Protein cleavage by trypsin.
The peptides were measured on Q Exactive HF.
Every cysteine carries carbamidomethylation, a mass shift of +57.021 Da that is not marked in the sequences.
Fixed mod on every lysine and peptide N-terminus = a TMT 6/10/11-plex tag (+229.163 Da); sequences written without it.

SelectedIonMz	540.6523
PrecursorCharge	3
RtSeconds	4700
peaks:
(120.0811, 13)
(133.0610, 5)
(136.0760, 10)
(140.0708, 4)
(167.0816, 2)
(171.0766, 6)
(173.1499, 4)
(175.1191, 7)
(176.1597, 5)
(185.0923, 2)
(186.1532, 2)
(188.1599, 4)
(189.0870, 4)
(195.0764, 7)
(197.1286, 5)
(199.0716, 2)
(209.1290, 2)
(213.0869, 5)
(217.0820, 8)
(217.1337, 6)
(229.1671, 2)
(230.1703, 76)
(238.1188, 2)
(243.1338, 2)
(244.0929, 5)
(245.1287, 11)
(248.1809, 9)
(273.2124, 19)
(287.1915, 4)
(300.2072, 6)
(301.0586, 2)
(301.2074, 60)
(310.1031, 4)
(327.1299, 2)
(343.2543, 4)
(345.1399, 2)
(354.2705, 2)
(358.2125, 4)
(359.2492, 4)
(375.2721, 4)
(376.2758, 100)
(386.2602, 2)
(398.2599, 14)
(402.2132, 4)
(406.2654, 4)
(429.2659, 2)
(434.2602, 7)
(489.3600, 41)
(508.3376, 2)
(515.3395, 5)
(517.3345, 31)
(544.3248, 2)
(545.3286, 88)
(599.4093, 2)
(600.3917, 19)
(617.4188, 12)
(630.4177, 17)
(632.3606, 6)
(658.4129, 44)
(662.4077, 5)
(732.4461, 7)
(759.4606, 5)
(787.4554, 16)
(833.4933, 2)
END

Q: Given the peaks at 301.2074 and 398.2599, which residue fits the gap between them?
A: Observed 97.0525, residue mass 97.0528, matched to proline (P).

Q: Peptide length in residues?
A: Length: 10 residues.

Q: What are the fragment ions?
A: y1 +K 376.2758; y2 +L 489.3600; y3 +Q 617.4188; y4 +D 732.4461; y5 +T 833.4933; b1 +A 301.2074; b2 +P 398.2599; b3 +F 545.3286; b4 +L 658.4129; b5 +E 787.4554; y1-17 359.2492; y3-18 599.4093; y3-17 600.3917; y4-17^2 358.2125; a1 273.2124; a3 517.3345; a4 630.4177; a5 759.4606; int. TD-28 189.0870; int. TD-18 199.0716; int. TD 217.0820; int. PF-28 217.1337; int. LE 243.1338; int. DQ 244.0929; int. PF 245.1287; int. TDQ-18 327.1299; int. TDQ 345.1399; F immonium 120.0811; whole tag 230.1703

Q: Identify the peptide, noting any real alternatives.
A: APFLETDQLK (confidence 0.99)

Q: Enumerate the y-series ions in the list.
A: y1, y2, y3, y4 and y5.

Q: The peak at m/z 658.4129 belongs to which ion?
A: The ion b4 accounts for m/z 658.4129: the first 4 residues (APFL), charge 1+.